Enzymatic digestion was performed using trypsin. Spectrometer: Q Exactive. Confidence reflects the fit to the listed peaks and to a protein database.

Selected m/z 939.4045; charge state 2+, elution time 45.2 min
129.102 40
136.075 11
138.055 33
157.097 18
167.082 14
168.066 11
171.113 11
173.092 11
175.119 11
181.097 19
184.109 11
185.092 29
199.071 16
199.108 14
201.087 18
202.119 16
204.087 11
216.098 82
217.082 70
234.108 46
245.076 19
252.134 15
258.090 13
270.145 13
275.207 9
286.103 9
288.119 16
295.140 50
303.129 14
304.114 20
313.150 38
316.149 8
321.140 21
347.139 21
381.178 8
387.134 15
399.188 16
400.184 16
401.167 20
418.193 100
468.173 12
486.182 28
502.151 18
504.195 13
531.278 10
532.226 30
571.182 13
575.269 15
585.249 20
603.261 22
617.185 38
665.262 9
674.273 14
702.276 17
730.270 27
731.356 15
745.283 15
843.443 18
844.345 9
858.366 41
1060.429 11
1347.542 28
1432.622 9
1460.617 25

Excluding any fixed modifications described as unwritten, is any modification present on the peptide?
Modified: yes (carbamidomethylation on C9).

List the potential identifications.
TDASEVKPC[Carbamidomethyl]EDDLPSQS - high

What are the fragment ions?
157.097 is internal-PS-CO; 167.082 is internal-PS-H2O; 185.092 is internal-PS; 199.071 is b2-H2O; 216.098 is y2-H2O; 217.082 is b2; 234.108 is y2; 245.076 is internal-ED; 258.090 is internal-PC[Carbamidomethyl]; 288.119 is b3; 295.140 is internal-PSQ-H2O; 303.129 is y3-H2O; 304.114 is y3-NH3; 313.150 is internal-PSQ; 316.149 is internal-SEV; 321.140 is y3; 387.134 is internal-PC[Carbamidomethyl]E; 400.184 is y4-H2O; 401.167 is y4-NH3; 418.193 is y4; 486.182 is b5-H2O; 504.195 is b5; 531.278 is y5; 575.269 is a6; 585.249 is b6-H2O; 603.261 is b6; 617.185 is internal-PC[Carbamidomethyl]EDD; 665.262 is b12-H2O++; 674.273 is b12++; 730.270 is internal-PC[Carbamidomethyl]EDDL; 731.356 is b7; 1347.542 is b12; 1432.622 is a13; 1460.617 is b13

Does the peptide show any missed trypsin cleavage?
Zero missed sites.